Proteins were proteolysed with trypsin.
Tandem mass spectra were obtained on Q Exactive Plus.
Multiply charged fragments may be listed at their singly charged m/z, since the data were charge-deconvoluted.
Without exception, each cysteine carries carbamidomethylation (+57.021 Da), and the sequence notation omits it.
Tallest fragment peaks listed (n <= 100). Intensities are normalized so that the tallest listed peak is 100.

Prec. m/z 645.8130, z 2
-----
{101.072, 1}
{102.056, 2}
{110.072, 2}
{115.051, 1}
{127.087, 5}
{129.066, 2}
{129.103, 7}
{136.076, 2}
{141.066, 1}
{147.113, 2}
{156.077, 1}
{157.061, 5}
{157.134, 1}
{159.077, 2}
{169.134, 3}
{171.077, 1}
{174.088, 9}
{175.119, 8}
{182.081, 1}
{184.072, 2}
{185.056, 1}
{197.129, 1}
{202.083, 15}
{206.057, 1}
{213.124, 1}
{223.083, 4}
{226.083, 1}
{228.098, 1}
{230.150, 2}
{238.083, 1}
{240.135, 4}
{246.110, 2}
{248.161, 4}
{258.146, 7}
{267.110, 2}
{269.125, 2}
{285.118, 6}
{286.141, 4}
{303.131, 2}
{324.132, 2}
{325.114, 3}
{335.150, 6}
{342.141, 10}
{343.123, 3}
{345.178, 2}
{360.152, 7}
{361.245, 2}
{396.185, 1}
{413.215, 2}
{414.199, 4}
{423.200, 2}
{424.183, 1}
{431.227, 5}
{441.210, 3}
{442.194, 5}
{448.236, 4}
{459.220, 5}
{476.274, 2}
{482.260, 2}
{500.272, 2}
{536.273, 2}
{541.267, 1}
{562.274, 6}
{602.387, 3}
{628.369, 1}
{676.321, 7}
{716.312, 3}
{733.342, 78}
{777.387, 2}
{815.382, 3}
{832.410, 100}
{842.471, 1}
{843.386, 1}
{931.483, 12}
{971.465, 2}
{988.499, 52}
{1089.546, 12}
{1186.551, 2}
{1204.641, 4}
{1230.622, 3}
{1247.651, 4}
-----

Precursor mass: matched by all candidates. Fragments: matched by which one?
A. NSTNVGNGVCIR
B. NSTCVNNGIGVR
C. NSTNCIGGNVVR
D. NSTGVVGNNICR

Option D: NSTGVVGNNICR. Matched b and y ions: 7 for A, 5 for B, 5 for C and 14 for D.

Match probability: 99%
Labelled peaks: {"TG-H2O internal": 141.07, "TG internal": 159.08, "a2+": 174.09, "y1+": 175.12, "b2-H2O+": 184.07, "b2-NH3+": 185.06, "b2+": 202.08, "STG-H2O internal": 228.10, "TGV-H2O internal": 240.14, "STG internal": 246.11, "TGV internal": 258.15, "b3-H2O+": 285.12, "b3+": 303.13, "y2+": 335.15, "b4-H2O+": 342.14, "b4-NH3+": 343.12, "STGV internal": 345.18, "b4+": 360.15, "a5+": 431.23, "b5-H2O+": 441.21, "b5-NH3+": 442.19, "y3+": 448.24, "b5+": 459.22, "y10-H2O++": 536.27, "b6-NH3+": 541.27, "y4+": 562.27, "y5+": 676.32, "y6-NH3+": 716.31, "y6+": 733.34, "y7-NH3+": 815.38, "y7+": 832.41, "y8+": 931.48, "y9-NH3+": 971.47, "y9+": 988.50, "y10+": 1089.55}